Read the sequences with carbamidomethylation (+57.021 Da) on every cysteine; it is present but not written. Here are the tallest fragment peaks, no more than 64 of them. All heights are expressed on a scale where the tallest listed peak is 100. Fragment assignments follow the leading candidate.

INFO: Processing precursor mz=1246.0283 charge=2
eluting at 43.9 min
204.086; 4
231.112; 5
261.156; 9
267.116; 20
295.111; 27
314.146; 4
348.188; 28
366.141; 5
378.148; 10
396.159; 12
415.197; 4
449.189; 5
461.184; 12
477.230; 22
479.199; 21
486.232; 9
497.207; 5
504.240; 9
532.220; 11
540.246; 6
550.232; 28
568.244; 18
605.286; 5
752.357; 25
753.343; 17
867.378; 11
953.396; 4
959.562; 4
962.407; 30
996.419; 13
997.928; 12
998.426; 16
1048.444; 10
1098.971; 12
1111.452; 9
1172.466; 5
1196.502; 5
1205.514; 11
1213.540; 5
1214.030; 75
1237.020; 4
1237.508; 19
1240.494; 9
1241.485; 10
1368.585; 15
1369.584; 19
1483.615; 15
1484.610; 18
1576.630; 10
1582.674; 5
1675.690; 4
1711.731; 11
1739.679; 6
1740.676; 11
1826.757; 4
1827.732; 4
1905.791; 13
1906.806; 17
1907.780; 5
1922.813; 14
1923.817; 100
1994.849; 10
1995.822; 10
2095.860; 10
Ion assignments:
y2 +NK 261.156
y3 +S 348.188
y4 +E 477.230
y5 +Q 605.286
y6 +F 752.357
y7 +D 867.378
y8 +E 996.419
y9 +D 1111.452
y10 +E 1240.494
y11 +K 1368.585
y12 +D 1483.615
y13 +V 1582.674
y14 +Q(deam) 1711.731
y15 +D 1826.757
y16 +P 1923.817
y16^2+ 962.407
y17 +A 1994.849
y17^2+ 997.928
y18^2+ +T 1048.444
y19^2+ +T 1098.971
b2 +M(ox)F 295.111
b3 +T 396.159
b4 +T 497.207
b5 +A 568.244
b15 1739.679
y16-18 1905.791
y16-17 1906.806
y16-18^2+ 953.396
b2-64 231.112
b3-18 378.148
b4-18 479.199
b5-18 550.232
b15-64 1675.690
a2 267.116
a5 540.246
precursor-64^2+ 1214.030
precursor-18^2+ 1237.020
precursor-17^2+ 1237.508
y17^2+ isotope 998.426
y11 isotope 1369.584
y12 isotope 1484.610
b15 isotope 1740.676
Peptide candidates:
#1 M(ox)FTTAPDQ(deam)VDKEDEDFQESNK: 0.98
Elemental formula: C104H155N25O44S; Precursor mass error: +1.6 ppm; Intensity explained: 80%; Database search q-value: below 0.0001; Order taken from the database: M1-F2, N20-K21

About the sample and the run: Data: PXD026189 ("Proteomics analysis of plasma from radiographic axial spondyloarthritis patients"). Sample from Homo sapiens. The sample: material: depleted plasma; treatment: adalimumab; clinical group: axial spondyloarthritis, responder. Proteolysis: trypsin. The spectra were recorded on Q Exactive HF.